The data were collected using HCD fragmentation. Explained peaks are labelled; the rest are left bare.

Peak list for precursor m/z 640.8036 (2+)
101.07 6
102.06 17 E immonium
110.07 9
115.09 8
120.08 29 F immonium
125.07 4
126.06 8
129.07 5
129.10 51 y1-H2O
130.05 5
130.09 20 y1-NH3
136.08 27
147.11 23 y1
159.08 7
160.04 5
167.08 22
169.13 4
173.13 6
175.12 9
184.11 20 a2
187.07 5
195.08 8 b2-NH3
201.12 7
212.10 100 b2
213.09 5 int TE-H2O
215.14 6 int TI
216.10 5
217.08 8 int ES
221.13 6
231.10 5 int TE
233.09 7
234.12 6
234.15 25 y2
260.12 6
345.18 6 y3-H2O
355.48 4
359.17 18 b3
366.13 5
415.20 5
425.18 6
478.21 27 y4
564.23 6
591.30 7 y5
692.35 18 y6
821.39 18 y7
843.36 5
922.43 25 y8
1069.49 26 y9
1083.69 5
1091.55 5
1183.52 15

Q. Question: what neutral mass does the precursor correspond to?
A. 1279.593 Da, from (m/z − 1.00728) × 2.

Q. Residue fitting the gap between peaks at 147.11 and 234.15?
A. The distance between the peaks is 87.04, which fits the residue mass of serine (S), 87.03.

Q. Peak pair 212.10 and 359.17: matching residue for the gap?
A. The match is phenylalanine (F): gap 147.07, residue mass 147.07.

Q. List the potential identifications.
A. PNFTETIDESK [99%]